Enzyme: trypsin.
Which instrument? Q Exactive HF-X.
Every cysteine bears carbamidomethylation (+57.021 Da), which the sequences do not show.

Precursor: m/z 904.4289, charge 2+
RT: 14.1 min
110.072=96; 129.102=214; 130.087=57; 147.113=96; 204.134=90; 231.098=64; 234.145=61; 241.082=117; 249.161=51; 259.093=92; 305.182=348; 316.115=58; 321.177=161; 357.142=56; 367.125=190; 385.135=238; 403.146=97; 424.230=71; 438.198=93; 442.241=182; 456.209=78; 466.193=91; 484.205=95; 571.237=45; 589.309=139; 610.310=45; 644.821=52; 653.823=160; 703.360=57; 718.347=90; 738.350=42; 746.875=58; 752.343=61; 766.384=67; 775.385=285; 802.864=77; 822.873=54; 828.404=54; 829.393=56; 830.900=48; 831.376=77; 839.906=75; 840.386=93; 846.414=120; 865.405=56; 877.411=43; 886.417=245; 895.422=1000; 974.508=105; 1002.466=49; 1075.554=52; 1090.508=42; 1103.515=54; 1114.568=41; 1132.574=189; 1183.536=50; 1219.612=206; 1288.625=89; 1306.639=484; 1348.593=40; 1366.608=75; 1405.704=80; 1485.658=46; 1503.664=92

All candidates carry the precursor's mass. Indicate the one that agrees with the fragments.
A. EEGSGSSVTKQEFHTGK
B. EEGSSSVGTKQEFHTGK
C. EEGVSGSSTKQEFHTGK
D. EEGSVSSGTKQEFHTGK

Best fit: D
Tally of matched b and y ions: 23 for A, 24 for B, 22 for C and 28 for D.

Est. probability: 0.99
What each peak is:
mz,ion
110.072,immonium H
129.102,y1-H2O
130.087,y1-NH3
147.113,y1
204.134,y2
231.098,a2
241.082,b2-H2O
259.093,b2
305.182,y3
316.115,b3
385.135,b4-H2O
403.146,b4
424.230,y4-H2O
442.241,y4
484.205,b5-H2O
571.237,b6-H2O
589.309,y5
610.310,y11++
644.821,y12-H2O++
653.823,y12++
703.360,y13++
718.347,y6
746.875,y14++
752.343,b14++
766.384,y15-H2O++
775.385,y15++
802.864,b15++
828.404,y7-H2O
829.393,y7-NH3
830.900,y16-H2O++
831.376,b16++
839.906,y16++
846.414,y7
895.422,parent-H2O++
974.508,y8
1075.554,y9
1090.508,b11
1114.568,y10-H2O
1132.574,y10
1219.612,y11
1288.625,y12-H2O
1306.639,y12
1348.593,b13-H2O
1366.608,b13
1405.704,y13
1485.658,b14-H2O
1503.664,b14